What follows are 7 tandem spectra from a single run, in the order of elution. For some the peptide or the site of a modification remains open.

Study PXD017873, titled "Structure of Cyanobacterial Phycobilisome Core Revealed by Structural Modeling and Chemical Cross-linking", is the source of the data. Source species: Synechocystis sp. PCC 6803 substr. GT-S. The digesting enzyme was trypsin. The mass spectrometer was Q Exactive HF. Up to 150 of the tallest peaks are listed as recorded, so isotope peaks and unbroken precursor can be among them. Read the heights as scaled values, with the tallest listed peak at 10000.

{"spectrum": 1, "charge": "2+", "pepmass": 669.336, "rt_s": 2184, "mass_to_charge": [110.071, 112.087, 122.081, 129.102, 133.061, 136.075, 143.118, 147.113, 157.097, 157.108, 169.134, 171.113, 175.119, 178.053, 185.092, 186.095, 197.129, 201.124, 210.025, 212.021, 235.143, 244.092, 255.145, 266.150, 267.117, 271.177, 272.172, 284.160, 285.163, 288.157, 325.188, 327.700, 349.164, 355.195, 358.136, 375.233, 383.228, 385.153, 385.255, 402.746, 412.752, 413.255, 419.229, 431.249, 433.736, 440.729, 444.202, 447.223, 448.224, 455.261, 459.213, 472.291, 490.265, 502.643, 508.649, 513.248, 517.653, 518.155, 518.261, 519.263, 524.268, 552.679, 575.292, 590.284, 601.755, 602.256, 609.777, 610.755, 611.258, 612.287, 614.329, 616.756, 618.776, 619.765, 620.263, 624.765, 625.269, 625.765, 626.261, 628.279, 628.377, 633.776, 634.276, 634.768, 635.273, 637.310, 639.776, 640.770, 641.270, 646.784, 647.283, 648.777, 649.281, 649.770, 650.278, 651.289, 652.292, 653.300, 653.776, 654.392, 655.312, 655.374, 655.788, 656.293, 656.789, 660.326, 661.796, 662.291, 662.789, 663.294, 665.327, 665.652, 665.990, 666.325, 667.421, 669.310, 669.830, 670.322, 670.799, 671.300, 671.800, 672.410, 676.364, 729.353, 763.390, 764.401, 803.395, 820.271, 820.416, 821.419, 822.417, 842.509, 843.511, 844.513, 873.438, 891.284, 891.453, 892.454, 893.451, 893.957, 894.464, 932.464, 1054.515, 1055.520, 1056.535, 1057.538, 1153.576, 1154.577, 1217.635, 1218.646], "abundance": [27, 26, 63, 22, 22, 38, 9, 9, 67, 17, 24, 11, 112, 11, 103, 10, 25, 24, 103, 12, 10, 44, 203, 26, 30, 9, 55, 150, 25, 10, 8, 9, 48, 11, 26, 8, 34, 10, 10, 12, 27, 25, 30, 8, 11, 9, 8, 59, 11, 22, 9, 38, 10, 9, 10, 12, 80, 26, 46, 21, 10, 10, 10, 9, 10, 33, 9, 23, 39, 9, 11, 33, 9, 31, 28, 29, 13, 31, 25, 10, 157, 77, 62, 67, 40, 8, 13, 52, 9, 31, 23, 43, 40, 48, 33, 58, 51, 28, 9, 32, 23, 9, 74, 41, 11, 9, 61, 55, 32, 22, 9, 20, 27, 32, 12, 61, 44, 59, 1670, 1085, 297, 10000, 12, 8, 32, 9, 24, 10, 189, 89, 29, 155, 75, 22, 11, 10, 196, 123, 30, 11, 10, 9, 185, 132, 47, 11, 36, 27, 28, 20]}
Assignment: SPVYAGSTAESLR
Reliability: highly likely, 90%
Runners-up: none found
Formula: C57H92N16O21
Intensity explained: 10%
Organism: Synechocystis sp.
Residues the ladder does not order: S1-P2, T8-E10, S11-L12
Assigned peaks:
112.09: immonium R-NH3
136.08: immonium Y
157.10: a(2)
157.11: y(1)-H2O
175.12: y(1)
185.09: b(2)
186.10: b(2) M+1
266.15: b(3)-H2O
271.18: y(2)-NH3
284.16: b(3)
285.16: b(3) M+1
375.23: y(3)
419.23: a(4)
447.22: b(4)
448.22: b(4) M+1
490.27: a(5)
518.26: b(5)
519.26: b(5) M+1
676.36: y(6)
763.39: y(7)
803.40: y(8)-NH3
820.42: y(8)
821.42: y(8) M+1
822.42: y(8) M+2
873.44: y(9)-H2O
891.45: y(9)
892.45: y(9) M+1
893.45: y(9) M+2
1054.52: y(10)
1055.52: y(10) M+1
1153.58: y(11)
1154.58: y(11) M+1

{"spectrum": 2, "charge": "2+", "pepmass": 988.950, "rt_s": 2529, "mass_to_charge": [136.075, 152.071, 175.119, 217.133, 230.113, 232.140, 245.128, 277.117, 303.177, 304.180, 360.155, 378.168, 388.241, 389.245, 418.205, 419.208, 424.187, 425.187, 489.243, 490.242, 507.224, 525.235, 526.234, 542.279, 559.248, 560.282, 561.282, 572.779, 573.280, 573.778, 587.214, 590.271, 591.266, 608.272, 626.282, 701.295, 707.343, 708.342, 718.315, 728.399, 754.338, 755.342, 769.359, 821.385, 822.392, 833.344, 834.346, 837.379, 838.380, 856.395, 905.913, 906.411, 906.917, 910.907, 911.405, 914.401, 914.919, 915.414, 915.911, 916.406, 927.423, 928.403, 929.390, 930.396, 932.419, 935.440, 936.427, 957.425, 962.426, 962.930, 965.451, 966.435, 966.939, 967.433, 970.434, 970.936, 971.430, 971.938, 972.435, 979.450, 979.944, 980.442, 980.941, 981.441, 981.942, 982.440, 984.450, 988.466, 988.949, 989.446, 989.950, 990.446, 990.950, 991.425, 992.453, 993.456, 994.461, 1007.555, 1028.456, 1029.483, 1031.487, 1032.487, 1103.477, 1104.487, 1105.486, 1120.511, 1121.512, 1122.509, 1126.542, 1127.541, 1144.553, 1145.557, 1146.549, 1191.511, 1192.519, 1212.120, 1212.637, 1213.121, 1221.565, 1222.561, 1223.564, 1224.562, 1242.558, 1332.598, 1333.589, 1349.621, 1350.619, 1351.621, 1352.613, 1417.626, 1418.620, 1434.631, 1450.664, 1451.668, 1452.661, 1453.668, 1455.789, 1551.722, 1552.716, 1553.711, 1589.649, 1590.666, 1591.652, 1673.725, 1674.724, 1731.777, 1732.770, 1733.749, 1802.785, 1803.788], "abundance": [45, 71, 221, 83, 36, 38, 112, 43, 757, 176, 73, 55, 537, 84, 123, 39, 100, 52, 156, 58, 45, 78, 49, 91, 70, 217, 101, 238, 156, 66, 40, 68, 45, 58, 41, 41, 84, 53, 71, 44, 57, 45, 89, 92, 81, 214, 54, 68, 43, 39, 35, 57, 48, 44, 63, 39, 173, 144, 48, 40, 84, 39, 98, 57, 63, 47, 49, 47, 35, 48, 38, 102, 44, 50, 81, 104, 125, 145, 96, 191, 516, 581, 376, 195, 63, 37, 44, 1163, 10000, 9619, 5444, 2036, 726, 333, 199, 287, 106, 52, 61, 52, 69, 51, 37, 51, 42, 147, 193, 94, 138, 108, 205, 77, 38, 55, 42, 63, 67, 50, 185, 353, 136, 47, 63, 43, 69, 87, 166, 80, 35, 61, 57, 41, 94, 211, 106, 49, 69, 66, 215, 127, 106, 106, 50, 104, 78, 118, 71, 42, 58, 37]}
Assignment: VSGSC(cam)NIDVVC(cam)PEGDGRR
Reliability: almost certain, 99%
Runners-up: none found
Formula: C77H129N27O30S2
Intensity explained: 74%
Organism: Achromobacter lyticus
Residues the ladder does not order: V1-G3, S4-I7, P12-E13, G14-D15, G16-R17
Assigned peaks:
175.12: y(1)
388.24: y(3)
389.25: y(3) M+1
542.28: y(5)-H2O
560.28: y(5)
561.28: y(5) M+1
572.78: y(10)^2+
573.28: y(10)^2+ M+1
573.78: y(10)^2+ M+2
587.21: b(6)-H2O
701.30: b(7)-NH3
718.32: b(7)
769.36: y(7)-NH3
833.34: b(8)
834.35: b(8) M+1
914.40: b(9)-H2O
928.40: y(8)-H2O
929.39: y(8)-NH3
930.40: y(8)-NH3 M+1
932.42: b(9)
979.94: p-H2O^2+
980.44: p-H2O^2+ M+1
980.94: p-H2O^2+ M+2
981.44: p-H2O^2+ M+3
988.95: p^2+
989.45: p^2+ M+1
989.95: p^2+ M+2
990.45: p^2+ M+3
1028.46: y(9)-NH3
1031.49: b(10)
1032.49: b(10) M+1
1126.54: y(10)-H2O
1127.54: y(10)-H2O M+1
1144.55: y(10)
1145.56: y(10) M+1
1191.51: b(11)
1192.52: b(11) M+1
1242.56: y(11)-NH3
1417.63: b(13)
1418.62: b(13) M+1
1589.65: b(15)
1590.67: b(15) M+1
1733.75: y(15)
1802.79: b(17)
1803.79: b(17) M+1

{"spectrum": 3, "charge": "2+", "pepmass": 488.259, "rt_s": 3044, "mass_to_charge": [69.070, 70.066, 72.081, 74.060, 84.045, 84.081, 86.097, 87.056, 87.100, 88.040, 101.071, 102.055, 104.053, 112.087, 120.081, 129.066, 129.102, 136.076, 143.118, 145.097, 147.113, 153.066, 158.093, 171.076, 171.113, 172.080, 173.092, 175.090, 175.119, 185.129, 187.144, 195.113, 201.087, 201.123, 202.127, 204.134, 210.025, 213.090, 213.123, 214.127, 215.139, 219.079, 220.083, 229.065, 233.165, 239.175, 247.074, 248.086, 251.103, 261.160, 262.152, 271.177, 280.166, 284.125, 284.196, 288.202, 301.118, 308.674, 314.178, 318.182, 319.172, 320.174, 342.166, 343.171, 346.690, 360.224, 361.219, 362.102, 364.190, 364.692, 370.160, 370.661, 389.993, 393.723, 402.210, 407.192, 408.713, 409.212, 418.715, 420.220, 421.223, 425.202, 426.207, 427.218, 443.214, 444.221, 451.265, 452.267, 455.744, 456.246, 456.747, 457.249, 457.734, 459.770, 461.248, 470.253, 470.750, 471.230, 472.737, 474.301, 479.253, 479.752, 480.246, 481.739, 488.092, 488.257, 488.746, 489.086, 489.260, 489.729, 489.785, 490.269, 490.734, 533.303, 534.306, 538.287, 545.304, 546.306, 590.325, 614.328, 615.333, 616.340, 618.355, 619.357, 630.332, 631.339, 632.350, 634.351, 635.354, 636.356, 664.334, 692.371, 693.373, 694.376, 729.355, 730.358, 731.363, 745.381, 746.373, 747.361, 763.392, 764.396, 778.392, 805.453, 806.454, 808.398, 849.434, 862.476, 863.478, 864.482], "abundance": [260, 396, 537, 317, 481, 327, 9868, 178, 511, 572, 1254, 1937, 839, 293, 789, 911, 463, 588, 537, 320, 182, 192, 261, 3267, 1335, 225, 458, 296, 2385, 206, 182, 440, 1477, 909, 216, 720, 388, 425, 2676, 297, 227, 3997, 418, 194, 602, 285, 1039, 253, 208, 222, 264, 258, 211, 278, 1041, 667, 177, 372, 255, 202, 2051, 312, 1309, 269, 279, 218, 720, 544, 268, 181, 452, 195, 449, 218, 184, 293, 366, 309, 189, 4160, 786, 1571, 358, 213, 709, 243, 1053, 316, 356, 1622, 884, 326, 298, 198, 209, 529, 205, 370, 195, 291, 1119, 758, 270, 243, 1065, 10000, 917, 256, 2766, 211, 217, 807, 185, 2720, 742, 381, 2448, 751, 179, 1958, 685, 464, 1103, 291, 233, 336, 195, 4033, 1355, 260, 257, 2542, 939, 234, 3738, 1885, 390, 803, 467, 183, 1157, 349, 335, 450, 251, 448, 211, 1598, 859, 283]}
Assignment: (fo)-IAETLTGSR
Reliability: highly likely, 90%
Runners-up: none found
Formula: C40H70N12O16
Intensity explained: 47%
Organism: Synechocystis sp.
Residues the ladder does not order: I1-A2
Assigned peaks:
74.06: immonium T
84.05: immonium E-H2O
86.10: immonium L/I
87.10: immonium L/I M+1
102.06: immonium E
112.09: immonium R-NH3
158.09: y(1)-NH3
173.09: AE-CO internal
175.12: y(1)
185.13: a(2)
187.14: TL-CO internal
195.11: b(2)-H2O
201.09: AE internal
213.12: b(2)
214.13: b(2) M+1
215.14: TL internal
262.15: y(2)
308.67: y(6)-H2O^2+
319.17: y(3)
320.17: y(3) M+1
342.17: b(3)
343.17: b(3) M+1
402.21: y(4)-H2O
408.71: y(8)-H2O^2+
409.21: y(8)-H2O^2+ M+1
420.22: y(4)
421.22: y(4) M+1
425.20: b(4)-H2O
426.21: b(4)-H2O M+1
443.21: b(4)
444.22: b(4) M+1
479.25: p-H2O^2+
479.75: p-H2O^2+ M+1
488.26: p^2+
533.30: y(5)
534.31: y(5) M+1
538.29: b(5)-H2O
634.35: y(6)
635.35: y(6) M+1
636.36: y(6) M+2
745.38: y(7)-H2O
746.37: y(7)-NH3
763.39: y(7)
764.40: y(7) M+1

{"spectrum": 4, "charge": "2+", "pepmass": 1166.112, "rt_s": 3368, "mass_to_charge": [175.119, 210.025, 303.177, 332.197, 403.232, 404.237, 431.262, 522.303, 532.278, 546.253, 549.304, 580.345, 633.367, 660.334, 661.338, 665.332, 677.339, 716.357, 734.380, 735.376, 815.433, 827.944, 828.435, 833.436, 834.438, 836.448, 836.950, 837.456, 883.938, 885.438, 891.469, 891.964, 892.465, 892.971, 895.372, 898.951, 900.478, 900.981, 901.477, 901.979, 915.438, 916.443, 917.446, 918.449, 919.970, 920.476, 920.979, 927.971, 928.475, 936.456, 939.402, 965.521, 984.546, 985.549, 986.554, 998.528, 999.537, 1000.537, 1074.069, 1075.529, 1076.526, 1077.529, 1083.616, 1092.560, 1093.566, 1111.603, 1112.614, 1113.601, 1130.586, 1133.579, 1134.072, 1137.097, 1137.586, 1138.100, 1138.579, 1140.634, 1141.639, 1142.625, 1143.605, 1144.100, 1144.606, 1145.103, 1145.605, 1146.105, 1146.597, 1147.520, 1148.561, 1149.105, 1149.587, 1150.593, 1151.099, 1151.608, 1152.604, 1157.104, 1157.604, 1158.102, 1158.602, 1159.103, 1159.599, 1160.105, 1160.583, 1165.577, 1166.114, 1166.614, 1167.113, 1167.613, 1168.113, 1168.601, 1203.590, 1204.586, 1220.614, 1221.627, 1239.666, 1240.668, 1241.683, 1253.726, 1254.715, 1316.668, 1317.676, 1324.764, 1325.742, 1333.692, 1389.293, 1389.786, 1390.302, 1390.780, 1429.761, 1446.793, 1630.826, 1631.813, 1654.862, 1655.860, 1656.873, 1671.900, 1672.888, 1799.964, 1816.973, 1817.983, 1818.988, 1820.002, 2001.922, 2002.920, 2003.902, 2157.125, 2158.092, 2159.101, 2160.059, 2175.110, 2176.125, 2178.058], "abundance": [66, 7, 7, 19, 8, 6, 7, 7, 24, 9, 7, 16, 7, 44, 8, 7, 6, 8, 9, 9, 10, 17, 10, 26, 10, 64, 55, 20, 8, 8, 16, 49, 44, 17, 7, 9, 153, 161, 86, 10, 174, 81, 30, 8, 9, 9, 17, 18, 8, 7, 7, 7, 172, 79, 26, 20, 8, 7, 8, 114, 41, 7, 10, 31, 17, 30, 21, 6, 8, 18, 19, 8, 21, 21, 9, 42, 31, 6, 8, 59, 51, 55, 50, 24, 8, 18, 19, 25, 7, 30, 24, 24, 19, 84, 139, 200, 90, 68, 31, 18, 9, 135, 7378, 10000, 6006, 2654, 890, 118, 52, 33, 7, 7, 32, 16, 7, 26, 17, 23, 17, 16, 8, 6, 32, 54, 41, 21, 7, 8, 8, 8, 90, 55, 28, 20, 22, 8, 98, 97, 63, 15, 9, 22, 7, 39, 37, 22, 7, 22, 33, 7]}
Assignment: ALFAEQPQLIQPGGNAYTSR(me)R
Reliability: less likely, 35%
Runners-up: none of these - more likely than not, 65%
Assigned peaks:
175.12: y(1)
332.20: b(3)
403.23: b(4)
532.28: b(5)
580.35: PQLIQ internal
660.33: b(6)
661.34: b(6) M+1
827.94: y(15)-NH3^2+
836.45: y(15)^2+
836.95: y(15)^2+ M+1
837.46: y(15)^2+ M+2
885.44: b(8)
891.47: y(16)-H2O^2+
891.96: y(16)-NH3^2+
892.47: y(16)-NH3^2+ M+1
892.97: y(16)-NH3^2+ M+2
900.48: y(16)^2+
900.98: y(16)^2+ M+1
901.48: y(16)^2+ M+2
901.98: y(16)^2+ M+3
998.53: b(9)
999.54: b(9) M+1
1000.54: b(9) M+2
1074.07: y(19)^2+
1075.53: y(10)-NH3
1076.53: y(10)-NH3 M+1
1077.53: y(10)-NH3 M+2
1083.62: a(10)
1092.56: y(10)
1093.57: y(10) M+1
1111.60: b(10)
1112.61: b(10) M+1
1130.59: y(20)^2+
1157.10: p-H2O^2+
1157.60: p-NH3^2+
1158.10: p-NH3^2+ M+1
1158.60: p-NH3^2+ M+2
1159.10: p-NH3^2+ M+3
1166.11: p^2+
1166.61: p^2+ M+1
1167.11: p^2+ M+2
1167.61: p^2+ M+3
1203.59: y(11)-NH3
1204.59: y(11)-NH3 M+1
1220.61: y(11)
1221.63: y(11) M+1
1239.67: b(11)
1240.67: b(11) M+1
1316.67: y(12)-NH3
1317.68: y(12)-NH3 M+1
1333.69: y(12)
1429.76: y(13)-NH3
1446.79: y(13)
1654.86: y(15)-NH3
1655.86: y(15)-NH3 M+1
1656.87: y(15)-NH3 M+2
1671.90: y(15)
1799.96: y(16)
2157.13: b(20)

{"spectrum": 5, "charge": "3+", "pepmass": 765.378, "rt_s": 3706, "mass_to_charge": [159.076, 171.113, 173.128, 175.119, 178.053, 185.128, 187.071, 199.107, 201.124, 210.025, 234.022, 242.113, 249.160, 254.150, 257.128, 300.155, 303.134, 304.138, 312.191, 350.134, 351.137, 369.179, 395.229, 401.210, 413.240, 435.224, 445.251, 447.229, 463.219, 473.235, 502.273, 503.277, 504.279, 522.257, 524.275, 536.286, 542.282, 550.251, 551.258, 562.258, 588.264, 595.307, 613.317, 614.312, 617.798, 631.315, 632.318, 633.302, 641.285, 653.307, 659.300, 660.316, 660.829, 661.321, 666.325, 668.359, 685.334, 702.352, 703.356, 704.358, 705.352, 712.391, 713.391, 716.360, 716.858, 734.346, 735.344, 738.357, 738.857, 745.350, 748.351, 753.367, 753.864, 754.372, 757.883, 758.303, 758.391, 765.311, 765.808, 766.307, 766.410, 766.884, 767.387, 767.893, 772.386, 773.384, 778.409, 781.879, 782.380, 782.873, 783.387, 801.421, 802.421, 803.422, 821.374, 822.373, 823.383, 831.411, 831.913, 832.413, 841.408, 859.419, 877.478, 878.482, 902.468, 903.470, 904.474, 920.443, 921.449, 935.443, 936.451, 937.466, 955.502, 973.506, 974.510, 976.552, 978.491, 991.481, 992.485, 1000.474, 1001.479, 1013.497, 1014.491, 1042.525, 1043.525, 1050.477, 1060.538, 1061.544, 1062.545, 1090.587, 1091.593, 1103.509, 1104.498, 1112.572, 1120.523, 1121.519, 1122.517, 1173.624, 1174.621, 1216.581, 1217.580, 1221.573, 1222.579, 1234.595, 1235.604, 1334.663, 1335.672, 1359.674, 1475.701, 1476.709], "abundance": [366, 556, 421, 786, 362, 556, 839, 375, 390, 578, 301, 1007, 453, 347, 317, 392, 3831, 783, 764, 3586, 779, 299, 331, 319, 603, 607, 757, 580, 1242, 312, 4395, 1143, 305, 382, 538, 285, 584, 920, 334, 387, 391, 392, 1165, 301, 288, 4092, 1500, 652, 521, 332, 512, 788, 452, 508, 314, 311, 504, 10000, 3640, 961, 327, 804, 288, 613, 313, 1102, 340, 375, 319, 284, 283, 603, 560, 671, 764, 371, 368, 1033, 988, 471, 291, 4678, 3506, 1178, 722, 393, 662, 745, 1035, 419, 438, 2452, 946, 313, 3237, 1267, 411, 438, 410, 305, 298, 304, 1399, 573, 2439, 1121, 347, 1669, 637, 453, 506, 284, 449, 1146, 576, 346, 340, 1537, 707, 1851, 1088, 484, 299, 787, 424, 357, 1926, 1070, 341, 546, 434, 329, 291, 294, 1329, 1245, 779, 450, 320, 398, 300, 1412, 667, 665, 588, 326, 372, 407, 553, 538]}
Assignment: GEYLSGSQLDALSATVAEGNK(fo)R
Reliability: highly likely, 90%
Runners-up: none found
Formula: C96H156N28O37
Intensity explained: 45%
Organism: Synechocystis sp.
Residues the ladder does not order: G1-E2, G6-L9, N20-K21
Assigned peaks:
159.08: a(2)
171.11: VA internal
173.13: LS-CO internal
175.12: y(1)
185.13: AL internal
187.07: b(2)
201.12: LS internal
300.16: LDA internal
350.13: b(3)
351.14: b(3) M+1
401.21: y(7)^2+
413.24: LDAL internal
435.22: a(4)
445.25: y(3)
463.22: b(4)
502.27: y(4)
503.28: y(4) M+1
504.28: y(4) M+2
522.26: y(10)-NH3^2+
550.25: b(5)
551.26: b(5) M+1
631.32: y(5)
632.32: y(5) M+1
702.35: y(6)
703.36: y(20)^3+
801.42: y(7)
802.42: y(7) M+1
803.42: y(7) M+2
902.47: y(8)
903.47: y(8) M+1
904.47: y(8) M+2
935.44: b(9)
936.45: b(9) M+1
955.50: y(9)-H2O
973.51: y(9)
974.51: y(9) M+1
1042.53: y(10)-H2O
1043.53: y(10)-H2O M+1
1050.48: b(10)
1060.54: y(10)
1061.54: y(10) M+1
1062.55: y(10) M+2
1103.51: b(11)-H2O
1173.62: y(11)
1174.62: y(11) M+1
1216.58: b(12)-H2O
1217.58: b(12)-H2O M+1
1234.60: b(12)
1235.60: b(12) M+1
1359.67: y(13)
1475.70: b(15)-H2O
1476.71: b(15)-H2O M+1

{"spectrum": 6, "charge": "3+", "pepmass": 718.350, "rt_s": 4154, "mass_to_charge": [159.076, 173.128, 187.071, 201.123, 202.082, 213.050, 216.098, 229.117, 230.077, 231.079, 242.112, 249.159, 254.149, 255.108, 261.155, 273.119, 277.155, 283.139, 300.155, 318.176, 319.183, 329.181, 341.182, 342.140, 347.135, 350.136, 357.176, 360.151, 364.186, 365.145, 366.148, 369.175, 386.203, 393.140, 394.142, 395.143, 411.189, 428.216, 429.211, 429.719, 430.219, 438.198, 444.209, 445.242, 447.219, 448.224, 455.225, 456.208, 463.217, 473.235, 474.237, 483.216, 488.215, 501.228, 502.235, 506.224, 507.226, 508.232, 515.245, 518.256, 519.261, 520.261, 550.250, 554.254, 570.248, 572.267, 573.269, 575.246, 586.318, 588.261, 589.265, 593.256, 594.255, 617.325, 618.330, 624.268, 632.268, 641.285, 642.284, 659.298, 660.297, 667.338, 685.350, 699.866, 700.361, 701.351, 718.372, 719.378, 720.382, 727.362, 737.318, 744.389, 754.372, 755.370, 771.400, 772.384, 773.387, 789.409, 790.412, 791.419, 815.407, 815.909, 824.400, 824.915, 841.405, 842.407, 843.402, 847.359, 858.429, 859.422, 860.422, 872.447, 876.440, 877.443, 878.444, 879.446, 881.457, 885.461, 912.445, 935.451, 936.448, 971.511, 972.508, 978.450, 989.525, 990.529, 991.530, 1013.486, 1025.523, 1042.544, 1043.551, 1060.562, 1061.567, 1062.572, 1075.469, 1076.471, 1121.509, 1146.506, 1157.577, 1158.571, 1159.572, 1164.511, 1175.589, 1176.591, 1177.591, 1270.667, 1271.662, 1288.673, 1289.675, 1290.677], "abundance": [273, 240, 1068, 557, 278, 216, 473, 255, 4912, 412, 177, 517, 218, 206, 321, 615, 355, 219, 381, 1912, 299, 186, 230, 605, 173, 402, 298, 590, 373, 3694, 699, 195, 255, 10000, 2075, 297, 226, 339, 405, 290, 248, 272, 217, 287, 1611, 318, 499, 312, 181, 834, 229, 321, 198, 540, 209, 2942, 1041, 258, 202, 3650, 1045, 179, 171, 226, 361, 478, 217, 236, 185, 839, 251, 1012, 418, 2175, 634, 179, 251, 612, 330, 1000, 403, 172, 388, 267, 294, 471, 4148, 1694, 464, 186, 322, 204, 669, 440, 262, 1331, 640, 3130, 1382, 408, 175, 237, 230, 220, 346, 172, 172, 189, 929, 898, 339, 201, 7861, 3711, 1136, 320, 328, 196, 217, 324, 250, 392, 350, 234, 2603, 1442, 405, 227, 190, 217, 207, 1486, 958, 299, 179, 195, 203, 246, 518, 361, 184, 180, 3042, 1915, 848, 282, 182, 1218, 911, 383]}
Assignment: (carb)-GEYLSGSQLDALSATVAEGNK
Reliability: highly likely, 90%
Runners-up: none found
Formula: C90H145N25O36
Intensity explained: 80%
Organism: Synechocystis sp.
Residues the ladder does not order: G1-E2, G6-Q8, A14-T15, N20-K21
Assigned peaks:
159.08: SA internal
173.13: LS-CO internal
187.07: DA internal
201.12: LS internal
202.08: a(2)
216.10: SQ internal
229.12: LD internal
230.08: b(2)
231.08: b(2) M+1
249.16: YL-CO internal
255.11: GSQ-H2O internal
261.16: y(2)
273.12: GSQ internal
277.16: YL internal
300.16: LDA internal
318.18: y(3)
319.18: y(3) M+1
329.18: SQL internal
357.18: QLD internal
360.15: SGSQ internal
364.19: YLS internal
365.15: a(3)
366.15: a(3) M+1
386.20: y(8)-H2O^2+
393.14: b(3)
394.14: b(3) M+1
395.14: b(3) M+2
428.22: QLDA internal
429.21: y(4)-H2O
429.72: y(9)-H2O^2+
430.22: y(9)-H2O^2+ M+1
444.21: SQLD internal
447.22: y(4)
448.22: y(4) M+1
488.22: b(4)-H2O
501.23: y(5)-NH3
502.24: y(5)-NH3 M+1
506.22: b(4)
507.23: b(4) M+1
508.23: b(4) M+2
518.26: y(5)
519.26: y(5) M+1
520.26: y(5) M+2
575.25: b(5)-H2O
593.26: b(5)
594.26: b(5) M+1
617.33: y(6)
618.33: y(6) M+1
632.27: b(6)-H2O
699.87: y(14)-H2O^2+
700.36: y(7)-H2O
701.35: y(7)-NH3
771.40: y(8)-H2O
772.38: y(8)-NH3
773.39: y(8)-NH3 M+1
789.41: y(8)
790.41: y(8) M+1
791.42: y(8) M+2
815.41: y(17)-H2O^2+
815.91: y(17)-H2O^2+ M+1
847.36: b(8)-H2O
858.43: y(9)-H2O
859.42: y(9)-NH3
860.42: y(9)-NH3 M+1
872.45: y(18)-NH3^2+
876.44: y(9)
877.44: y(9) M+1
878.44: y(9) M+2
879.45: y(9) M+3
971.51: y(10)-H2O
972.51: y(10)-H2O M+1
978.45: b(9)
989.53: y(10)
990.53: y(10) M+1
991.53: y(10) M+2
1042.54: y(11)-H2O
1043.55: y(11)-H2O M+1
1060.56: y(11)
1061.57: y(11) M+1
1062.57: y(11) M+2
1075.47: b(10)-H2O
1076.47: b(10)-H2O M+1
1146.51: b(11)-H2O
1157.58: y(12)-H2O
1158.57: y(12)-H2O M+1
1159.57: y(12)-H2O M+2
1164.51: b(11)
1175.59: y(12)
1176.59: y(12) M+1
1177.59: y(12) M+2
1270.67: y(13)-H2O
1271.66: y(13)-H2O M+1
1288.67: y(13)
1289.68: y(13) M+1
1290.68: y(13) M+2

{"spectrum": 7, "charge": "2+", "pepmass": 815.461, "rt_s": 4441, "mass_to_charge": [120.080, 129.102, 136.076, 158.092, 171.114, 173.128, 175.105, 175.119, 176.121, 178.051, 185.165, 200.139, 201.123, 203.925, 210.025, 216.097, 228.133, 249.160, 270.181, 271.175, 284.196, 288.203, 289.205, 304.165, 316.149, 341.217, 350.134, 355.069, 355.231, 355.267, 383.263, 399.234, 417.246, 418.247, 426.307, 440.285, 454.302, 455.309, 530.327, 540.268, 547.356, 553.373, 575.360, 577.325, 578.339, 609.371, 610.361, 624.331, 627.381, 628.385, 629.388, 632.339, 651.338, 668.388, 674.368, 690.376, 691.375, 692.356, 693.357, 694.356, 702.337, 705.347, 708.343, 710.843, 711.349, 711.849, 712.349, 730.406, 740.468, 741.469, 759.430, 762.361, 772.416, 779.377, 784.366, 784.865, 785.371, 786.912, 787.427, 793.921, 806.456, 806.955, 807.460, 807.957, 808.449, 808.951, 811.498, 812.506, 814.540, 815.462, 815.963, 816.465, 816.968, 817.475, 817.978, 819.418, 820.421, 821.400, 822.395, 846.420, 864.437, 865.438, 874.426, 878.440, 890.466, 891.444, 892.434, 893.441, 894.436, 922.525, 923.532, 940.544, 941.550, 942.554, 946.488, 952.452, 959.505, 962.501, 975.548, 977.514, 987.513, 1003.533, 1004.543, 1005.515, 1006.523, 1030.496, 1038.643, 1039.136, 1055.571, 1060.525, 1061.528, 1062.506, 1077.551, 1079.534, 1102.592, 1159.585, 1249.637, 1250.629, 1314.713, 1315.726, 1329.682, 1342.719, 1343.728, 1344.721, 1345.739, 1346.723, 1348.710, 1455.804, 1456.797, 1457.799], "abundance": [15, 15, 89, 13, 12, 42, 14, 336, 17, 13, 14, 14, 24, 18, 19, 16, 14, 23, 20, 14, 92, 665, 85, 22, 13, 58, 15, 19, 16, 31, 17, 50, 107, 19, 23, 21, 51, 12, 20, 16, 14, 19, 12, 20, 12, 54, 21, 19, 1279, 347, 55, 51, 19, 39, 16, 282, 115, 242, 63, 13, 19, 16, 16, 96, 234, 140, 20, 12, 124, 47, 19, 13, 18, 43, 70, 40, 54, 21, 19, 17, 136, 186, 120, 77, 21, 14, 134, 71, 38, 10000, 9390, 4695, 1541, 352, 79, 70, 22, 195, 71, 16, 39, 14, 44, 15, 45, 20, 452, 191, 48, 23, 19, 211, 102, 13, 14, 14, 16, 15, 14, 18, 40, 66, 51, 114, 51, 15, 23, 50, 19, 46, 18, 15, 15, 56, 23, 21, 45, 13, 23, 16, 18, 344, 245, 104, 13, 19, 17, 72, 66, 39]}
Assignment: LGIVAVDEAIPLELR + a sodium ion in place of a proton (+21.982 Da) (site open)
Reliability: highly likely, 90%
Runners-up: none found
Organism: Synechocystis sp.
Assigned peaks:
158.09: y(1)-NH3
171.11: b(2)
175.12: y(1)
176.12: y(1) M+1
270.18: GIV internal
271.18: y(2)-NH3
284.20: b(3)
288.20: y(2)
289.21: y(2) M+1
341.22: GIVA internal
355.27: a(4)
383.26: b(4)
399.23: y(3)-H2O
417.25: y(3)
418.25: y(3) M+1
426.31: a(5)
454.30: b(5)
455.31: b(5) M+1
530.33: y(4)
553.37: b(6)
609.37: y(5)-H2O
610.36: y(5)-NH3
624.33: y(11)^2+
627.38: y(5)
628.39: y(5) M+1
629.39: y(5) M+2
690.38: b(7)
691.38: b(7) M+1
730.41: y(13)^2+
740.47: y(6)
741.47: y(6) M+1
806.46: p-H2O^2+
806.96: p-NH3^2+
807.46: p-NH3^2+ M+1
807.96: p-NH3^2+ M+2
811.50: y(7)
812.51: y(7) M+1
815.46: p^2+
815.96: p^2+ M+1
816.47: p^2+ M+2
816.97: p^2+ M+3
819.42: b(8)
820.42: b(8) M+1
890.47: b(9)
922.53: y(8)-H2O
923.53: y(8)-H2O M+1
940.54: y(8)
941.55: y(8) M+1
942.55: y(8) M+2
975.55: a(10)
1003.53: b(10)
1004.54: b(10) M+1
1060.53: y(9)-NH3
1061.53: y(9)-NH3 M+1
1077.55: y(9)
1159.59: y(10)-NH3
1329.68: y(12)-NH3
1342.72: b(13)
1343.73: b(13) M+1
1344.72: b(13) M+2
1346.72: y(12)
1455.80: b(14)
1456.80: b(14) M+1
1457.80: b(14) M+2